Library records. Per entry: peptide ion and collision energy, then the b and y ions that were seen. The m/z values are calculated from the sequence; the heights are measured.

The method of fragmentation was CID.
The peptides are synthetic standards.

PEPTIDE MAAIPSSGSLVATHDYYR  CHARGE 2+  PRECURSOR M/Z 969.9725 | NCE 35
274.122  2 "b(3)",
387.206  3 "b(4)",
501.246  6 "y(3)",
616.273  4 "y(4)",
684.831  2 "y(12)(2+)",
728.347  1 "y(13)(2+)",
753.331  8 "y(5)",
776.873  100 "y(14)(2+)",
802.376  1 "b(9)",
833.415  13 "y(15)(2+)",
854.379  9 "y(6)",
868.934  7 "y(16)(2+)",
904.452  2 "y(17)(2+)",
915.460  2 "b(10)",
925.416  19 "y(7)",
1014.529  3 "b(11)",
1024.485  9 "y(8)",
1085.566  2 "b(12)",
1137.569  3 "y(9)",
1186.614  1 "b(13)",
1224.601  3 "y(10)",
1281.622  6 "y(11)",
1323.673  2 "b(14)",
1368.654  3 "y(12)",
1438.699  4 "b(15)",
1455.686  3 "y(13)",
1552.739  67 "y(14)"

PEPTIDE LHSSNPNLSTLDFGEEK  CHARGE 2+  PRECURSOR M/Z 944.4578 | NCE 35
276.155  2 "y(2)",
338.182  6 "b(3)",
425.214  2 "b(4)",
462.219  9 "y(4)",
539.257  27 "b(5)",
609.288  56 "y(5)",
636.310  2 "b(6)",
675.333  2 "y(12)(2+)",
724.315  23 "y(6)",
732.354  1 "y(13)(2+)",
750.353  6 "b(7)",
819.386  4 "y(15)(2+)",
837.399  10 "y(7)",
863.437  27 "b(8)",
871.405  9 "b(16)(2+)",
887.916  28 "y(16)(2+)",
938.447  6 "y(8)",
950.469  2 "b(9)",
1025.479  42 "y(9)",
1051.517  4 "b(10)",
1138.563  11 "y(10)",
1164.601  14 "b(11)",
1252.606  7 "y(11)",
1279.628  42 "b(12)",
1349.658  100 "y(12)",
1426.696  11 "b(13)",
1463.701  13 "y(13)",
1483.718  2 "b(14)",
1550.733  26 "y(14)",
1612.760  9 "b(15)",
1637.765  62 "y(15)",
1741.803  4 "b(16)"

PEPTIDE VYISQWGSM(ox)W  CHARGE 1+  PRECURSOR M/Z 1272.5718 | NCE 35
439.165  3 "y(3)",
496.186  3 "y(4)",
591.314  6 "b(5)",
682.265  100 "y(5)",
777.393  42 "b(6)",
810.324  22 "y(6)",
834.414  18 "b(7)",
897.356  48 "y(7)",
921.446  19 "b(8)",
1010.440  22 "y(8)",
1068.482  78 "b(9)",
1173.503  4 "y(9)"

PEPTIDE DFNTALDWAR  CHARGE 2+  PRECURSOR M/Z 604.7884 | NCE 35
246.156  8 "y(2)",
263.103  10 "b(2)",
377.146  6 "b(3)",
432.235  18 "y(3)",
473.741  14 "y(8)(2+)",
478.193  27 "b(4)",
547.262  53 "y(4)",
549.230  49 "b(5)",
660.346  100 "y(5)",
662.314  31 "b(6)",
731.383  47 "y(6)",
777.341  10 "b(7)",
832.431  22 "y(7)",
946.474  39 "y(8)",
963.421  8 "b(8)",
1034.458  8 "b(9)"

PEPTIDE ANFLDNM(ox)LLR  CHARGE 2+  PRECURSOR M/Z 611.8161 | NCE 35
175.119  6 "y(1)",
186.087  9 "b(2)",
288.203  20 "y(2)",
333.156  39 "b(3)",
401.287  22 "y(3)",
445.742  2 "y(7)(2+)",
446.240  19 "b(4)",
519.276  90 "y(8)(2+)",
548.323  7 "y(4)",
561.267  14 "b(5)",
576.298  15 "y(9)(2+)",
662.365  26 "y(5)",
675.310  2 "b(6)",
777.392  100 "y(6)",
822.345  4 "b(7)",
890.476  62 "y(7)",
935.429  7 "b(8)",
1037.545  26 "y(8)",
1048.513  16 "b(9)"

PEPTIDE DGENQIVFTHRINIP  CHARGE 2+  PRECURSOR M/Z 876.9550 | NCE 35
302.098  2 "b(3)",
416.141  4 "b(4)",
456.282  1 "y(4)",
499.283  26 "y(8)(2+)",
544.200  10 "b(5)",
548.817  2 "y(9)(2+)",
571.267  4 "b(10)(2+)",
605.359  5 "y(10)(2+)",
612.383  29 "y(5)",
649.318  1 "b(11)(2+)",
657.284  10 "b(6)",
669.388  4 "y(11)(2+)",
705.860  11 "b(12)(2+)",
726.410  26 "y(12)(2+)",
749.442  41 "y(6)",
756.352  9 "b(7)",
762.881  5 "b(13)(2+)",
790.931  7 "y(13)(2+)",
819.423  73 "b(14)(2+)",
850.489  55 "y(7)",
903.421  6 "b(8)",
997.558  99 "y(8)",
1004.468  5 "b(9)",
1096.626  100 "y(9)",
1141.527  12 "b(10)",
1209.710  33 "y(10)",
1337.769  5 "y(11)",
1451.812  1 "y(12)"

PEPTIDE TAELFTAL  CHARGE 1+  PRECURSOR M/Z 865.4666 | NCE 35
302.135  3 "b(3)",
415.219  4 "b(4)",
451.255  4 "y(4)",
562.287  22 "b(5)",
564.339  6 "y(5)",
663.335  29 "b(6)",
693.382  6 "y(6)",
734.372  100 "b(7)",
764.419  4 "y(7)"